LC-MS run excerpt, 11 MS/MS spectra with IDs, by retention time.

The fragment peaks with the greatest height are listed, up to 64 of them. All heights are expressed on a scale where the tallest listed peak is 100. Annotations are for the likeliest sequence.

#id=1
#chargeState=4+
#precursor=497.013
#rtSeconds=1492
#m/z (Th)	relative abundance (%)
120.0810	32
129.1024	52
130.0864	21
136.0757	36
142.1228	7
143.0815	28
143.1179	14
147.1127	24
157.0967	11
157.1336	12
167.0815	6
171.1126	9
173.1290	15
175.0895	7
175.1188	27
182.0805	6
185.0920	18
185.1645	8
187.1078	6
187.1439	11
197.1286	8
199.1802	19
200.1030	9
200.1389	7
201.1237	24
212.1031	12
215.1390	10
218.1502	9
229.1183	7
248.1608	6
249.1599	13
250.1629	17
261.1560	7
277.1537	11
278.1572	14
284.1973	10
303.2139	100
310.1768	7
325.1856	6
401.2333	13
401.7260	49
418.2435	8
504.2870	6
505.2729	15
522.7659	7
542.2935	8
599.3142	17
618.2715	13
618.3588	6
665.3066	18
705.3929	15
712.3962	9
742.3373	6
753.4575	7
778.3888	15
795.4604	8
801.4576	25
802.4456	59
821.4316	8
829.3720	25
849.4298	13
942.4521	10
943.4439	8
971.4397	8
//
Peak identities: 175.12 y1, 303.21 y2, 418.24 y3, 505.27 y4, 618.36 y5, 705.39 y6, 802.45 y7, 401.73 y7 2+, 143.08 b2, 971.44 b10, 212.10 b3-H2O, 742.34 b8-H2O, 943.44 a10, 325.19 internal PNL
Top candidate: AASGTKEDPNLVPSISN[Deamidated]KR (confidence 98%)
Modifications: deamidation on N17
Calculated mass: 1984.0225 Da
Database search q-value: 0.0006

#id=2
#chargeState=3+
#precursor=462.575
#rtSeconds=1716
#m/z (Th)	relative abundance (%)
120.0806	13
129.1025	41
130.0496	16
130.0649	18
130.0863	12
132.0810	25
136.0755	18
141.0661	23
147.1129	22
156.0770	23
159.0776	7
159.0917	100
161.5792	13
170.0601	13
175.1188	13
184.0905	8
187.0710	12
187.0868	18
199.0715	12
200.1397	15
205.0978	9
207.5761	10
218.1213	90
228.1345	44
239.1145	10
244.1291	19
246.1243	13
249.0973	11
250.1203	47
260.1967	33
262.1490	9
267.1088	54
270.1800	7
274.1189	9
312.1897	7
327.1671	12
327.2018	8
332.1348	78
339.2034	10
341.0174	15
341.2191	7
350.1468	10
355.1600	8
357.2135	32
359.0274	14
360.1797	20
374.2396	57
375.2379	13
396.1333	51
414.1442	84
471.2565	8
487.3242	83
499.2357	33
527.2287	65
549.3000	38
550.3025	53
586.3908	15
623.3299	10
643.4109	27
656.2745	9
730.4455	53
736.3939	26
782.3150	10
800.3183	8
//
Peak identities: 147.11 y1, 260.20 y2, 374.24 y3, 487.32 y4, 586.39 y5, 643.41 y6, 730.45 y7, 267.11 b2, 414.14 b3, 207.58 b3 2+, 527.23 b4, 656.27 b5, 800.32 b7, 129.10 y1-H2O, 130.09 y1-NH3, 357.21 y3-NH3, 249.10 b2-H2O, 350.15 b3-CH4SO, 396.13 b3-H2O, 782.32 b7-H2O, 239.11 a2, 499.24 a4, 244.13 internal SGV, 270.18 internal GVI, 327.20 internal VIN, 341.22 internal INL
Top candidate: HEM[Oxidation]IESGVINLK (confidence 99%)
Modifications: oxidation on M3
Calculated mass: 1384.7021 Da
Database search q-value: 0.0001
From protein: ATP synthase F(1) complex catalytic subunit beta, mitochondrial (Atp5f1b, P56480)

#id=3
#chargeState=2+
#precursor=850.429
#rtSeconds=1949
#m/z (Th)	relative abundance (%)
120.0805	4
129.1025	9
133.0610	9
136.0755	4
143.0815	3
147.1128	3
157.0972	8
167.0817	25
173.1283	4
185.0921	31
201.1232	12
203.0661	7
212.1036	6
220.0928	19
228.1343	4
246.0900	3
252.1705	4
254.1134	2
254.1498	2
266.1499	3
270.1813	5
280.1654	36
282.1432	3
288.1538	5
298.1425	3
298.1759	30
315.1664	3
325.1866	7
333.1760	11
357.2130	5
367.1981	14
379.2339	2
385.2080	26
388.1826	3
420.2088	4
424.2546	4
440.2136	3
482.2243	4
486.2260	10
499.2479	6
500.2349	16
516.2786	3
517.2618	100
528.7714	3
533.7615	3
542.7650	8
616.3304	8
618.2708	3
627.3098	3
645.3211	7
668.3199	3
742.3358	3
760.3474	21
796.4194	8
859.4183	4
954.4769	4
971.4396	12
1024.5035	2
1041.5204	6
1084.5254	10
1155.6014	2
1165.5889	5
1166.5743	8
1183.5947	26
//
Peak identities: 133.06 y1, 220.09 y2, 333.18 y3, 420.21 y4, 517.26 y5, 616.33 y6, 143.08 b2, 388.18 b5, 516.28 b6, 645.32 b7, 760.35 b8, 971.44 b10, 486.23 b10 2+, 1084.53 b11, 542.77 b11 2+, 1183.59 b12, 203.07 y2-NH3, 315.17 y3-H2O, 500.23 y5-NH3, 212.10 b3-H2O, 499.25 b6-NH3, 627.31 b7-H2O, 742.34 b8-H2O, 533.76 b11-H2O 2+, 1165.59 b12-H2O, 1166.57 b12-NH3, 1155.60 a12, 157.10 internal PS-CO, 167.08 internal PS-H2O, 173.13 internal SI-CO, 185.09 internal PS, 201.12 internal SI, 228.13 internal NL, 280.17 internal PSI-H2O, 288.15 internal SIS, 298.18 internal PSI, 325.19 internal PNL, 385.21 internal PSIS, 424.25 internal PNLV, 440.21 internal DPNL
Top candidate: AASGTKEDPNLVPSISN (confidence 99%)
Modifications: none
Calculated mass: 1698.8424 Da
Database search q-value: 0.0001

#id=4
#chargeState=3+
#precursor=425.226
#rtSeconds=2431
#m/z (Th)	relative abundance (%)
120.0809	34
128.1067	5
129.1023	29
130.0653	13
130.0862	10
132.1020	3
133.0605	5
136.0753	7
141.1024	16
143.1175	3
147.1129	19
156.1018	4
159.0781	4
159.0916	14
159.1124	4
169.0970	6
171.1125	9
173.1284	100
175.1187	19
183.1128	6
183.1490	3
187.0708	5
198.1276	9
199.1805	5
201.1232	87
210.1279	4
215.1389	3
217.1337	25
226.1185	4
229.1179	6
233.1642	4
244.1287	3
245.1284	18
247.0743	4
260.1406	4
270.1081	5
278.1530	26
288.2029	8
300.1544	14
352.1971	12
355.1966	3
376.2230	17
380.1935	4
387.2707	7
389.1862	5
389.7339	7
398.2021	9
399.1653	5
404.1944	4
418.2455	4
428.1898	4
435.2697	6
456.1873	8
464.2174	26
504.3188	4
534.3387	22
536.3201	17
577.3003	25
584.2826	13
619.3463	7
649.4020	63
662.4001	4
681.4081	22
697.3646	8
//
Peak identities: 147.11 y1, 278.15 y2, 464.22 y4, 577.30 y5, 398.20 b4, 584.28 b5, 697.36 b6, 129.10 y1-H2O, 130.09 y1-NH3, 260.14 y2-H2O, 389.19 y3-H2O, 169.10 b2-NH3, 380.19 b4-H2O, 159.09 imm W
Top candidate: KGPDWILGEMK (confidence 99%)
Modifications: none
Calculated mass: 1272.6536 Da
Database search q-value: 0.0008
From protein: NADH dehydrogenase [ubiquinone] flavoprotein 1, mitochondrial (Ndufv1, Q91YT0)

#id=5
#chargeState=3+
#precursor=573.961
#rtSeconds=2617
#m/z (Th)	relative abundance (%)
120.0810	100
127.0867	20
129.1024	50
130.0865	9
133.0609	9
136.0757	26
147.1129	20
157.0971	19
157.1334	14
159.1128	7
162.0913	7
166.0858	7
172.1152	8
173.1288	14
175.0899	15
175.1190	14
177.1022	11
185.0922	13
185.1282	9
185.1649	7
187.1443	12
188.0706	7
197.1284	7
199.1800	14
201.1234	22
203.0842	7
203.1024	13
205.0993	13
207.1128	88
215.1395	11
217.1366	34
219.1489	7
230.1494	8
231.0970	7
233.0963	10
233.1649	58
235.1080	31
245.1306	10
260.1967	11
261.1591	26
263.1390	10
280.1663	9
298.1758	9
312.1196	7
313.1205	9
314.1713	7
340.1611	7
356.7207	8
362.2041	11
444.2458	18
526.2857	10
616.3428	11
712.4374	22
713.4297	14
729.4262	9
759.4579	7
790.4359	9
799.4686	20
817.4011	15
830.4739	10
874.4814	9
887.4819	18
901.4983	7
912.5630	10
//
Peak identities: 147.11 y1, 260.20 y2, 187.14 y3 2+, 759.46 y7, 874.48 y8, 231.10 b2, 129.10 y1-H2O, 130.09 y1-NH3, 203.10 a2
Top candidate: TEDKGDSLDSVEALIK (confidence 85%)
Modifications: none
Calculated mass: 1718.8574 Da
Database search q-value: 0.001
From protein: Spectrin alpha chain, non-erythrocytic 1 (Sptan1, P16546)

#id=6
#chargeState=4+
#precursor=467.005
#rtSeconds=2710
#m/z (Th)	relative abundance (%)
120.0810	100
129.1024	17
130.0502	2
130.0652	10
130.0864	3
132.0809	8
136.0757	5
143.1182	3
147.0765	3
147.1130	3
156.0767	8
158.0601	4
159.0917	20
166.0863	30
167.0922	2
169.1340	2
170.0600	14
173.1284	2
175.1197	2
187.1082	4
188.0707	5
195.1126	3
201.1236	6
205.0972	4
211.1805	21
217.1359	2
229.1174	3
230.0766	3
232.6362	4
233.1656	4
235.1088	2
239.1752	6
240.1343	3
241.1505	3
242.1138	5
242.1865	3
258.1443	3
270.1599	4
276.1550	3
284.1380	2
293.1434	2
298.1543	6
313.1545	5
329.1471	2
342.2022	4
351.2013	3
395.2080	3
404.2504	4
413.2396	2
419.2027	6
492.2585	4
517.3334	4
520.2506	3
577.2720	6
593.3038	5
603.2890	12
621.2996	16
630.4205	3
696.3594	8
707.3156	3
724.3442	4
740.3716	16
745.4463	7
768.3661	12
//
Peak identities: 147.11 y1, 276.16 y2, 404.25 y3, 517.33 y4, 630.42 y5, 745.45 y6, 129.10 y1-H2O, 130.09 y1-NH3, 258.14 y2-H2O, 298.15 b2-NH3, 395.21 b3-NH3, 492.26 b4-NH3, 159.09 imm W
Top candidate: WKPPPWNDVDILKEK (confidence 90%)
Modifications: none
Calculated mass: 1863.9883 Da
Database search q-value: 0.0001
From protein: NADH dehydrogenase [ubiquinone] iron-sulfur protein 2, mitochondrial (Ndufs2, Q91WD5)

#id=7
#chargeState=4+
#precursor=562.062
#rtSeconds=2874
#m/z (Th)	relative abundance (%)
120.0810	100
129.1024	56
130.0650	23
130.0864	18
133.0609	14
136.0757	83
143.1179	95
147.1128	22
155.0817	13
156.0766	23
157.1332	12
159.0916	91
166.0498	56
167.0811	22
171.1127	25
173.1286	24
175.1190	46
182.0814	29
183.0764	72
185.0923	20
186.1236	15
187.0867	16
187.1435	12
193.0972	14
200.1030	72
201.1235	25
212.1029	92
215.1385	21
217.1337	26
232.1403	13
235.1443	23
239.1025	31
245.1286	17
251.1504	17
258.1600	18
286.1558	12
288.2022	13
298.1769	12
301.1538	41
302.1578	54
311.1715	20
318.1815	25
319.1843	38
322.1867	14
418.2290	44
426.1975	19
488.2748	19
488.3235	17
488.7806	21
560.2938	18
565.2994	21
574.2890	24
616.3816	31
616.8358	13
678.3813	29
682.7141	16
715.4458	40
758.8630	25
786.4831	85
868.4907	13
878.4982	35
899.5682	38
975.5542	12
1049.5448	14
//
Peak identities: 175.12 y1, 288.20 y2, 488.32 y4, 616.38 y5, 715.45 y6, 786.48 y7, 899.57 y8, 868.49 y15 2+, 682.71 y18 3+, 200.10 b2, 183.08 b2-NH3, 311.17 internal PNV, 322.19 internal HLA, 426.20 internal PNVD
Top candidate: AQPNVDKLVEDHLAVQSLIR (confidence 90%)
Modifications: none
Calculated mass: 2244.2226 Da
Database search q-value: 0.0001
From protein: 2-oxoglutarate dehydrogenase complex component E1 (Ogdh, Q60597)

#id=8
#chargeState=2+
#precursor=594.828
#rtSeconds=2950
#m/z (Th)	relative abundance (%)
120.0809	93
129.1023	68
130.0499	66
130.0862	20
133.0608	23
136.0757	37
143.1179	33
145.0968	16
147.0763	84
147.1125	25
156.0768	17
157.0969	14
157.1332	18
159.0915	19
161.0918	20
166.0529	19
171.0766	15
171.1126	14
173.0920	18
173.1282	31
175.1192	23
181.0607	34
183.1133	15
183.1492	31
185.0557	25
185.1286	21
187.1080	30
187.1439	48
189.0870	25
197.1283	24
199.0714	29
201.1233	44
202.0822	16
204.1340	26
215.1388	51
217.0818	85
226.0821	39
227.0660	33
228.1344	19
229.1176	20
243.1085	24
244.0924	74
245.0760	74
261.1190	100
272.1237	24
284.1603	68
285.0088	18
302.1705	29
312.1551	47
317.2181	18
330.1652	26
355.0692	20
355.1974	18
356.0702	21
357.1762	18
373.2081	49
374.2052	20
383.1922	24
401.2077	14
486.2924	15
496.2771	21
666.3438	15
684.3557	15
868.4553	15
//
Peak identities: 147.08 y1, 261.12 y2, 374.21 y3, 189.09 b2, 302.17 b3, 373.21 b4, 486.29 b5, 130.05 y1-NH3, 243.11 y2-H2O, 244.09 y2-NH3, 357.18 y3-NH3, 171.08 b2-H2O, 284.16 b3-H2O, 355.20 b4-H2O, 684.36 b7-H2O, 161.09 a2, 312.16 internal IDT-H2O, 330.17 internal IDT
Top candidate: TSIAIDTIINQ (confidence 99%)
Modifications: none
Calculated mass: 1187.6398 Da
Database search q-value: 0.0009
From protein: ATP synthase F(1) complex subunit alpha, mitochondrial (Atp5f1a, Q03265)

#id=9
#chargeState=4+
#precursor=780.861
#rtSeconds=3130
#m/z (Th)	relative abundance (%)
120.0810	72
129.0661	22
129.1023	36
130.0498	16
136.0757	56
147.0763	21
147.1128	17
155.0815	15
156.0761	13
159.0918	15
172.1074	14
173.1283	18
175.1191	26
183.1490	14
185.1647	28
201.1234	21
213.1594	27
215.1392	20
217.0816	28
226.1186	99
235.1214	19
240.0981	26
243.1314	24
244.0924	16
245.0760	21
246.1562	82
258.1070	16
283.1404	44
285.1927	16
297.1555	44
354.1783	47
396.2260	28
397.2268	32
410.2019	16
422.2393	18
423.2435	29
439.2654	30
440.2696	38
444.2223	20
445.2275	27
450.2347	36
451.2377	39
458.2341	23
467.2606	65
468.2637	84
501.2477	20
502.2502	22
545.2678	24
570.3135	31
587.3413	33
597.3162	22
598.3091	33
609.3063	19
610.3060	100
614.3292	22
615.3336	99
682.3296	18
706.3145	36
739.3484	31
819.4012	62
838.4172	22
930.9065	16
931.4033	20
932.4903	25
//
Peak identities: 175.12 y1, 246.16 y2, 458.23 y4, 545.27 y5, 682.33 y6, 739.35 y7, 838.42 y8, 930.91 y18 2+, 235.12 b2, 706.31 b7, 819.40 b8, 410.20 b8 2+, 932.49 b9, 244.09 internal GGE, 258.11 internal ADA, 120.08 imm F, 931.40 y18 2+ M+1
Top candidate: HPGGEEVLLEQAGADATESFEDVGHSPDAR (confidence 90%)
Modifications: none
Calculated mass: 3119.4068 Da
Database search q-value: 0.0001
From protein: Cytochrome b5 type B (Cyb5b, Q9CQX2)

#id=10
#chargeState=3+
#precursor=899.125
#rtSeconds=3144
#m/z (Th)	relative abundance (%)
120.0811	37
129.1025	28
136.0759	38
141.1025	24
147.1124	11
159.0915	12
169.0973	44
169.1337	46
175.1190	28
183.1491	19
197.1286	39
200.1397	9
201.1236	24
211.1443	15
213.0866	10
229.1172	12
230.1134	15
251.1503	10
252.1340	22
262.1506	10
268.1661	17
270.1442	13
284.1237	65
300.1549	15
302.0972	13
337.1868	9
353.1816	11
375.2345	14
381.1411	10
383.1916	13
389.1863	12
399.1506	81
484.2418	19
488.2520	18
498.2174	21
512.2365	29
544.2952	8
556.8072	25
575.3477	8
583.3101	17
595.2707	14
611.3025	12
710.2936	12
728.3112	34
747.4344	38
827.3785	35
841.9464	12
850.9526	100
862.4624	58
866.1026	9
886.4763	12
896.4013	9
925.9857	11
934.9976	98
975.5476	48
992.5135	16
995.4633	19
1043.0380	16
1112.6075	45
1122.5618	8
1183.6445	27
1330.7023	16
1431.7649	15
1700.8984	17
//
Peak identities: 175.12 y1, 262.15 y2, 375.23 y3, 575.35 y5, 747.43 y7, 862.46 y8, 975.55 y9, 1112.61 y10, 556.81 y10 2+, 1183.64 y11, 1330.70 y12, 1431.76 y13, 1700.90 y16, 850.95 y16 2+, 886.48 y17 2+, 935.00 y18 2+, 992.51 y19 2+, 1043.04 y20 2+, 866.10 y25 3+, 197.13 b2, 268.17 b3, 383.19 b4, 498.22 b5, 611.30 b6, 827.38 b8, 995.46 b10, 841.95 y16-H2O 2+, 925.99 y18-H2O 2+, 169.13 a2, 583.31 a6, 141.10 internal PA-CO, 169.10 internal PA, 201.12 internal TV, 213.09 internal DP, 229.12 internal DL, 251.15 internal HL, 252.13 internal PAT-H2O, 270.14 internal PAT, 284.12 internal PAD, 300.15 internal LDA, 302.10 internal ADD, 337.19 internal PAPA, 399.15 internal PADD, 512.24 internal PADDL, 120.08 imm F
Top candidate: VPADDLTDPAPATTFAHLDATTVLSR (confidence 99%)
Modifications: none
Calculated mass: 2694.3501 Da
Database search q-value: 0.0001
From protein: ATP synthase F(1) complex catalytic subunit beta, mitochondrial (Atp5f1b, P56480)

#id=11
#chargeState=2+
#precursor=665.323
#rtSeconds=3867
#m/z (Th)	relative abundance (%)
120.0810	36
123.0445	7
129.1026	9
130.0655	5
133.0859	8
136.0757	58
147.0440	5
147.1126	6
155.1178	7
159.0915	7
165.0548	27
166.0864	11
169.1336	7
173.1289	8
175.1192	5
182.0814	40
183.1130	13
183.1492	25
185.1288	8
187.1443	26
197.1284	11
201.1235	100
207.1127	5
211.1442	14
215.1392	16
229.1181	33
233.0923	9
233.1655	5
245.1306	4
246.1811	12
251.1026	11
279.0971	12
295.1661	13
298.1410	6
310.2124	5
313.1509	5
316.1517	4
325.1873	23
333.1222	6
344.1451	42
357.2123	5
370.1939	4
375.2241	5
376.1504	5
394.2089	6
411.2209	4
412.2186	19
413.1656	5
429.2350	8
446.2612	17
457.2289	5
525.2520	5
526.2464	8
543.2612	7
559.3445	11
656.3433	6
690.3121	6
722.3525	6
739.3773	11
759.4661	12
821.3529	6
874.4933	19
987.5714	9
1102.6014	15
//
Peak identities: 182.08 y1, 295.17 y2, 279.10 b2, 376.15 b3, 690.31 b6, 821.35 b7, 251.10 a2, 136.08 imm Y
Top candidate: YDPINSMLTIY (confidence 90%)
Modifications: none
Calculated mass: 1328.6322 Da
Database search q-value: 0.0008
From protein: Growth hormone-inducible transmembrane protein (Ghitm, Q91VC9)

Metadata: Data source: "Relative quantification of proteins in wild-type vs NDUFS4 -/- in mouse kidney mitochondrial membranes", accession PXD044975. Organism(s): Mus musculus. The sample: material: kidney mitochondrial membranes; genotype: Ndufs4 knockout (-/-); health: Leigh syndrome model; time: age 4-5 weeks. Peptides were generated by digestion with trypsin. Acquisition details: instrument Q Exactive HF, fragmentation HCD.